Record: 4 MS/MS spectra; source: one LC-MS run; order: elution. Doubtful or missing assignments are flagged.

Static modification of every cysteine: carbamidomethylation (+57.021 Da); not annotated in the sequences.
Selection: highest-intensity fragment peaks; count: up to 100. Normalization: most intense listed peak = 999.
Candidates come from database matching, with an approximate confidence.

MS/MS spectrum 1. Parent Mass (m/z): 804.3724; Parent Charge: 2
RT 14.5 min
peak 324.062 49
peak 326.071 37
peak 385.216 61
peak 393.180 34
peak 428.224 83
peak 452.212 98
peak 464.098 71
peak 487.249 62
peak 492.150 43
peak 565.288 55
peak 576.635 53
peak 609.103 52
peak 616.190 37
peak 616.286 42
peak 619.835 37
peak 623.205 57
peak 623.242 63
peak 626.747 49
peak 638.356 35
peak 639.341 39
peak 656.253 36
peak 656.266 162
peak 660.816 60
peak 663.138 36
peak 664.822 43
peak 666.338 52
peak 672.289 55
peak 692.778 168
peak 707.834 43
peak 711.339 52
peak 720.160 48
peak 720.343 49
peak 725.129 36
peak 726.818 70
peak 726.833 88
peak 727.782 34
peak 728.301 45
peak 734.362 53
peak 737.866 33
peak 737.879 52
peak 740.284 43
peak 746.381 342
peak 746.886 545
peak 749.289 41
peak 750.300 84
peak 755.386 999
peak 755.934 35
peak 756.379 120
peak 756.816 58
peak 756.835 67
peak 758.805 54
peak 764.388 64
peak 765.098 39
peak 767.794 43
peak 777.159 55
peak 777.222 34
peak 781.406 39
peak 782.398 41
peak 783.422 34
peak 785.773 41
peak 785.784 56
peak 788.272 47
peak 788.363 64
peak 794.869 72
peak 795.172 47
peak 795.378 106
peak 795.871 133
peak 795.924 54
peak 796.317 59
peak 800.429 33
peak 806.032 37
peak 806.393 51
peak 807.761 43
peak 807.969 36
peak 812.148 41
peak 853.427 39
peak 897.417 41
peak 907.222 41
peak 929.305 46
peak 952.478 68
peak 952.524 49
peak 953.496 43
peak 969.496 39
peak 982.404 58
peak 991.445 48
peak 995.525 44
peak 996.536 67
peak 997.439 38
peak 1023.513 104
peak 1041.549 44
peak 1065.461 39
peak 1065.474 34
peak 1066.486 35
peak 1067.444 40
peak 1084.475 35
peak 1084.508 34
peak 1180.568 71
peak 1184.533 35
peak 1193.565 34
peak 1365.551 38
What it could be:
1. AAERPGEAAVASS(+79.97)PSK, probability 0.20
2. AAERPGEAAVASSPS(+79.97)K, probability 0.10
3. AAERPGEAAVAS(+79.97)SPSK, probability 0.10
4. another sequence or form, probability 0.60
Same sequence; the site is what is uncertain.
Measured neutral mass: 1606.730 Da
Annotated peaks (first sequence): 326.071 (internal ASS(+79.97)); 428.224 (b4); 487.249 (y5-H3PO4); 619.835 (y13-H3PO4++); 656.266 (y6); 711.339 (b7); 755.386 (prec-H3PO4++); 795.378 (prec-H2O++); 795.871 (prec-NH3++); 853.427 (b9); 897.417 (y9); 952.478 (b10); 995.525 (a11); 1023.513 (b11); 1065.461 (y11-H2O)

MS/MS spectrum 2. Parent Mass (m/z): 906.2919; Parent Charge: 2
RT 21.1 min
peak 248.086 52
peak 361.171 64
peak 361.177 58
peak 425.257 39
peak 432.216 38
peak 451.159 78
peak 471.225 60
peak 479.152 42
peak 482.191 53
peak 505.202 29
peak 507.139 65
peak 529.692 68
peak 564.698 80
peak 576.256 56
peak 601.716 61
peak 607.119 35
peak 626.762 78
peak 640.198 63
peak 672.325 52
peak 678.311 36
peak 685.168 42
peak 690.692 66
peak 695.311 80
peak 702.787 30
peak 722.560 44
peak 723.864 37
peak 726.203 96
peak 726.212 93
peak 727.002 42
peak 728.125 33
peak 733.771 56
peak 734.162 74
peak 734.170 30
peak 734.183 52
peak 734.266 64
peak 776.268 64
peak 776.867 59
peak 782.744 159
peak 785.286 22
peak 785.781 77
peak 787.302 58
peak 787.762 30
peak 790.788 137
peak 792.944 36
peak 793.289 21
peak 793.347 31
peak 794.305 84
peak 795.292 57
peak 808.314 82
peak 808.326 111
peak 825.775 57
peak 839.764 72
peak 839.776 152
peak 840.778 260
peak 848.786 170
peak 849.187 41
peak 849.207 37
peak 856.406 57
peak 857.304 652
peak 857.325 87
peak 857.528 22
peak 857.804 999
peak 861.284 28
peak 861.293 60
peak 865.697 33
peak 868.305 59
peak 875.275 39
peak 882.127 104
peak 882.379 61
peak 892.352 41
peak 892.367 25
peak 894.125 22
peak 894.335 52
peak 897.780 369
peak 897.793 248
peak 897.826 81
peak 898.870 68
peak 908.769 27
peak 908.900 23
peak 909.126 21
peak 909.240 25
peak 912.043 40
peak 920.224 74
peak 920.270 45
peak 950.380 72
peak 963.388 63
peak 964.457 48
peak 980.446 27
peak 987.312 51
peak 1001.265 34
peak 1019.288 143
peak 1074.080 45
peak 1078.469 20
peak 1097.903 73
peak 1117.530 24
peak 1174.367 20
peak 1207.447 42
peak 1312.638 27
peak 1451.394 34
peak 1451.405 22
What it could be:
1. HGS(+79.97)Y(+79.97)EDAVHS(+79.97)GALND, probability 0.95
Protein match: T-complex protein 1 subunit alpha (TCP1, P17987) | Residues: 542-556 | Measured neutral mass: 1810.569 Da
Annotated peaks: 248.086 (y2); 361.171 (y3); 432.216 (y4); 471.225 (y5-H2O); 482.191 (y9++); 507.139 (b4-H3PO4); 529.692 (b9-H3PO4++); 690.692 (b11++); 695.311 (y7-H3PO4); 726.203 (b12++); 733.771 (b13-H3PO4++); 734.162 (b5); 776.268 (y7-NH3); 782.744 (b13++); 790.788 (b14-H3PO4++); 793.289 (y7); 839.776 (b14++); 849.187 (b6); 857.304 (prec-H3PO4++); 857.804 (prec-H3PO4++ isotope); 892.352 (y8); 897.780 (prec-NH3++); 920.224 (b7); 963.388 (y9); 980.446 (y10-H3PO4); 1001.265 (b8-H2O); 1019.288 (b8); 1207.447 (y11); 1451.405 (b12)

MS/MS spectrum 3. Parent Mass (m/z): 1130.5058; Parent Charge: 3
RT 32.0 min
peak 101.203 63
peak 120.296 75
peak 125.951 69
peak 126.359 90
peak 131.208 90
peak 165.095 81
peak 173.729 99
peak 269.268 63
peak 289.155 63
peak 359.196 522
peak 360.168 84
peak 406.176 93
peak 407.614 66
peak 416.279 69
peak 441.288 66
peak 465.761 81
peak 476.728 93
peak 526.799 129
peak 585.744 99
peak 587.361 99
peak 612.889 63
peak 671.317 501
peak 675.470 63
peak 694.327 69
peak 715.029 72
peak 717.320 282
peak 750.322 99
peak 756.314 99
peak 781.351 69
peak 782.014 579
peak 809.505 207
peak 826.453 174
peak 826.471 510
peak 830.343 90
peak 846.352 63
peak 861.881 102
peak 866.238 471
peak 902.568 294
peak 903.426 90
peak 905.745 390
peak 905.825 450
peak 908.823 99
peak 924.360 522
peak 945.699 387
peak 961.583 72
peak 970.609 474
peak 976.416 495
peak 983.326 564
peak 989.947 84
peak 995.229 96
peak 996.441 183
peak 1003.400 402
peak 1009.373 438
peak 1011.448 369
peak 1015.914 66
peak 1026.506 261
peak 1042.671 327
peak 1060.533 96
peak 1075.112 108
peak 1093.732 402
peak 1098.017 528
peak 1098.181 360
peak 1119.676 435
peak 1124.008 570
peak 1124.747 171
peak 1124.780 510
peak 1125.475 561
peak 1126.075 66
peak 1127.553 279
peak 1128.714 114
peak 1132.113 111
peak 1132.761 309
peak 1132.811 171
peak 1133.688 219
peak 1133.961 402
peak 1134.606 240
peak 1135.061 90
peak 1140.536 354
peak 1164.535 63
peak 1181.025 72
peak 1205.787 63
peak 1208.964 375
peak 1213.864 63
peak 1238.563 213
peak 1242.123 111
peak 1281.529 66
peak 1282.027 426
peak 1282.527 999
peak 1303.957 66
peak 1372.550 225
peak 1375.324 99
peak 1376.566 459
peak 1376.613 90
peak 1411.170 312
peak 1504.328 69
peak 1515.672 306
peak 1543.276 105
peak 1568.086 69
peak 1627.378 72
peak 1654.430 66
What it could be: unidentified
Measured neutral mass: 3388.496 Da

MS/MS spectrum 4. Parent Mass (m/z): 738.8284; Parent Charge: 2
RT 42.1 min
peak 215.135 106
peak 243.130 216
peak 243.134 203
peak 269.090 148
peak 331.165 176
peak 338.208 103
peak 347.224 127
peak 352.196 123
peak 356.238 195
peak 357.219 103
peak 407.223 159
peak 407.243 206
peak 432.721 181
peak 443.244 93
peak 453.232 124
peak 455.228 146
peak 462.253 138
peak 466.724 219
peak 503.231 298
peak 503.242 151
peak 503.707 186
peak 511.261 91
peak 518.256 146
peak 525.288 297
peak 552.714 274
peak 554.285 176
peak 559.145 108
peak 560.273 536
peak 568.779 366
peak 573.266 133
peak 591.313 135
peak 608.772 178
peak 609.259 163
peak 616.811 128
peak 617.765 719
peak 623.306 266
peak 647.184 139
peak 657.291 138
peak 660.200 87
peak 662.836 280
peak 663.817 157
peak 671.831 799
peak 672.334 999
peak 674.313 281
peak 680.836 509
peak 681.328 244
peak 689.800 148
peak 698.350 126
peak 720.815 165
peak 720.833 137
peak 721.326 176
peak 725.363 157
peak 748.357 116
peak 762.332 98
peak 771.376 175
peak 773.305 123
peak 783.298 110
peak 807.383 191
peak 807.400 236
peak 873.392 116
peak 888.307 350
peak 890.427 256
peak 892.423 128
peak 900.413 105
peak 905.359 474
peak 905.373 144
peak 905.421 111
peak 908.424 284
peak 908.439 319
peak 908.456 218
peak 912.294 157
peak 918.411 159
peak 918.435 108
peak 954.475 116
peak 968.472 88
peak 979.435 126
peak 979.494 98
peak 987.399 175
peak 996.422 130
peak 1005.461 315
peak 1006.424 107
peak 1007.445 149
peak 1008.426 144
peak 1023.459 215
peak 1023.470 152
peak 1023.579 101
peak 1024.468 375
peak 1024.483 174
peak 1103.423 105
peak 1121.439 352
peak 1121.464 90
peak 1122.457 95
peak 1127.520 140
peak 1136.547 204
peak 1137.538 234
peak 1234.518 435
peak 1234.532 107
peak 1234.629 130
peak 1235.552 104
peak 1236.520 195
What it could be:
1. ELLDTS(+79.97)FEDLSK, probability 0.98
Protein match: Ribonuclease P protein subunit p38 (RPP38, P78345) | Residues: 230-241 | Measured neutral mass: 1475.642 Da
Annotated peaks: 215.135 (a2); 243.134 (b2); 338.208 (b3-H2O); 347.224 (y3); 453.232 (b4-H2O); 462.253 (y4); 503.707 (y8++); 552.714 (y9-NH3++); 554.285 (b5-H2O); 559.145 (internal S(+79.97)FED); 568.779 (y10-H3PO4++); 608.772 (y10-H2O++); 609.259 (y10-NH3++); 617.765 (y10++); 674.313 (y11++); 721.326 (y6-NH3); 807.383 (y7-H3PO4); 905.359 (y7); 908.439 (y8-H3PO4); 1006.424 (y8); 1023.459 (y9-H3PO4); 1103.423 (y9-H2O); 1121.439 (y9); 1136.547 (y10-H3PO4); 1234.518 (y10)

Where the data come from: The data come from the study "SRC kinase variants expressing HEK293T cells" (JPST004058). The sample was prepared from Homo sapiens. Recorded for this sample: strain: HEK293T; material: cell lysate; extract: TiO2 phosphopeptide enrichment. Digestion enzyme: trypsin.